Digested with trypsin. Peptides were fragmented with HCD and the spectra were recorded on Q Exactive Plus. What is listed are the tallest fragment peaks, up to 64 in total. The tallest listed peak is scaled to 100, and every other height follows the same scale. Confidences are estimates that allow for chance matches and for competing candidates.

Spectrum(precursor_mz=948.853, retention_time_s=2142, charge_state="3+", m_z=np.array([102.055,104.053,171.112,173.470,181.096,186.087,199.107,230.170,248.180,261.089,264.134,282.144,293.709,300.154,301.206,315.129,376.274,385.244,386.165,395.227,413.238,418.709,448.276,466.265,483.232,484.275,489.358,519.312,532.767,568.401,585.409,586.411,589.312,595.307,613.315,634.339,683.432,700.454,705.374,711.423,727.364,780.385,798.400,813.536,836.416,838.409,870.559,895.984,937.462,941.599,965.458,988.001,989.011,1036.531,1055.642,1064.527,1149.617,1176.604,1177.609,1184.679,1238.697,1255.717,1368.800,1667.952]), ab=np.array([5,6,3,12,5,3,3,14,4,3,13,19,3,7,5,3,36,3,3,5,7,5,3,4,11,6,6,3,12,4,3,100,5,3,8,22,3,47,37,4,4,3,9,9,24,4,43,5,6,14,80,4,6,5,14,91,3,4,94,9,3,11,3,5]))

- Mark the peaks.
  376.274 (y1), 489.358 (y2), 586.411 (y3), 293.709 (y3++), 700.454 (y4), 813.536 (y5), 870.559 (y6), 941.599 (y7), 1055.642 (y8), 1184.679 (y9), 1255.717 (y10), 1368.800 (y11), 1667.952 (y14), 301.206 (b1), 448.276 (b2), 519.312 (b3), 634.339 (b4), 705.374 (b5), 836.416 (b6), 965.458 (b7), 1064.527 (b8), 1177.609 (b9), 568.401 (y3-H2O), 683.432 (y4-NH3), 1238.697 (y10-NH3), 937.462 (a7), 1036.531 (a8), 1149.617 (a9), 171.112 (GL internal), 181.096 (PT-H2O internal), 186.087 (NA internal), 199.107 (PT internal), 261.089 (ME internal), 282.144 (PTT-H2O internal), 300.154 (PTT internal), 315.129 (AEN internal), 386.165 (AENA internal), 413.238 (IPTT internal), 484.275 (PTTLA internal), 613.315 (PTTLAE internal), 102.055 (imm. E), 104.053 (imm. M), 230.170 (cleaved tag)

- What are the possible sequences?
  1. [TMT6plex]-AFADAMEVIPTTLAENAGLNPIK[TMT6plex] [99%]

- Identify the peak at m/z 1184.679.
  m/z 1184.679 represents y9, namely the last 9 residues (ENAGLNPIK), charge 1+.

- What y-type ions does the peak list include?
  y1, y2, y3, y4, y5, y6, y7, y8, y9, y10, y11 and y14.

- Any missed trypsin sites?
  It has none.

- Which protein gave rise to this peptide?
  T-complex protein 1 subunit delta (CTHT_0054460, G0SBR0, Chaetomium thermophilum), residues 470 to 492.